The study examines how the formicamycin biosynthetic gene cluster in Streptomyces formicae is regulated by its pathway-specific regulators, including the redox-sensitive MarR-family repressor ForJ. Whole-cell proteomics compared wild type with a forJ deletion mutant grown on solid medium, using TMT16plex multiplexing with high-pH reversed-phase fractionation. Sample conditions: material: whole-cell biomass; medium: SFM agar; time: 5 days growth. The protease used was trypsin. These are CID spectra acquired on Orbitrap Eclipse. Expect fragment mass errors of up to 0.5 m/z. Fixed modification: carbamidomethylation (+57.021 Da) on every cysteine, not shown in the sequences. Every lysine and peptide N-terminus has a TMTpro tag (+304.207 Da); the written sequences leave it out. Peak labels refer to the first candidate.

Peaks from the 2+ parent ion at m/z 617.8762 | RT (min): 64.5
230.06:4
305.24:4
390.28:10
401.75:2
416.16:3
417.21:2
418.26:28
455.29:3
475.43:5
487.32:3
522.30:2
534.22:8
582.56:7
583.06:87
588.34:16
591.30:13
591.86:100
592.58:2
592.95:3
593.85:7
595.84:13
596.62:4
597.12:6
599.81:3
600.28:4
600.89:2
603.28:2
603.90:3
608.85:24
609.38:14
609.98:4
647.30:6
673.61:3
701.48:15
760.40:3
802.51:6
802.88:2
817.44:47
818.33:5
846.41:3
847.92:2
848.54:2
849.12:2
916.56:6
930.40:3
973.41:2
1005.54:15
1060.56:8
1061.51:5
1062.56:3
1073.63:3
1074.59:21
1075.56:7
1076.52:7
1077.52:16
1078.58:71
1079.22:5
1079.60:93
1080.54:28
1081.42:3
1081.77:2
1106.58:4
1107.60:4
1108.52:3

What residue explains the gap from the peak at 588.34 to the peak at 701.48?
Taking the difference yields 113.14, in agreement with leucine or isoleucine (L/I), residue mass 113.08.

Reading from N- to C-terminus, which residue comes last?
R = arginine.

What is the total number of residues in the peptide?
Length: 9 residues.

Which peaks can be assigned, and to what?
y5 = 534.22, y6 +I = 647.30, y7 +L = 760.40, y8 +G = 817.44, b1 +I = 418.26, b2 +G = 475.43, b3 +L = 588.34, b4 +I = 701.48, b5 +T = 802.51, b6 +N = 916.56, b8 +GS = 1060.56, y4-NH3 = 416.16, a1 = 390.28, p-H2O^2 = 608.85, y8+i = 818.33, b8+i = 1061.51

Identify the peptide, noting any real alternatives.
  IGLITNGSR, probability 99%

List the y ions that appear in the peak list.
y5, y6, y7 and y8.

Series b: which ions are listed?
b1, b2, b3, b4, b5, b6 and b8.